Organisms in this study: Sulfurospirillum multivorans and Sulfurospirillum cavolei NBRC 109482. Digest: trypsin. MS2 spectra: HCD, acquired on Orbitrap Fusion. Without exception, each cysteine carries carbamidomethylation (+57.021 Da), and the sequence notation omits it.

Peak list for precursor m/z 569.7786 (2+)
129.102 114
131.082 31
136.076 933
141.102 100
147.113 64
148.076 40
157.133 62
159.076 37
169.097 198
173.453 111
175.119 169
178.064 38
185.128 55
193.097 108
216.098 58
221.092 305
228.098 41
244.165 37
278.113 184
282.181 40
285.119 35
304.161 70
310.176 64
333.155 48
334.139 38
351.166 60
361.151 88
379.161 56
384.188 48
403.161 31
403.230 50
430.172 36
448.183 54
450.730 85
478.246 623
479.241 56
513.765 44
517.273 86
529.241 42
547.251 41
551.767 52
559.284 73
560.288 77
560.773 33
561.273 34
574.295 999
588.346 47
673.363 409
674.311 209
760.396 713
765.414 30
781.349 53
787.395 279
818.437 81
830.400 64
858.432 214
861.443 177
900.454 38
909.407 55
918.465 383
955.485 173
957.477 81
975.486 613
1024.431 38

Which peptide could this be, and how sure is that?
- YGGTSVGNVER (confident)

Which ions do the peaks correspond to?
131.082 (int GT-CO); 136.076 (Imm-Y); 159.076 (int GT); 175.119 (y1); 193.097 (a2); 216.098 (int GGT); 221.092 (b2); 278.113 (b3); 304.161 (y2); 351.166 (a4); 361.151 (b4-H2O); 379.161 (b4); 403.230 (y3); 448.183 (b5-H2O); 450.730 (y9-H2O²⁺); 479.241 (y10-H2O²⁺); 517.273 (y4); 547.251 (b6-H2O); 560.773 (precursor-H2O²⁺); 561.273 (precursor-H2O²⁺ iso1); 574.295 (y5); 673.363 (y6); 760.396 (y7); 861.443 (y8); 900.454 (y9-H2O); 918.465 (y9); 957.477 (y10-H2O); 975.486 (y10)
Looks chimeric with: IAPAIDSNNPK, charge 2, m/z 570.31; its peaks: 147.113 (y1); 185.128 (b2); 244.165 (y2); 282.181 (b3); 559.284 (y5); 674.311 (y6); 787.395 (y7); 858.432 (y8); 955.485 (y9)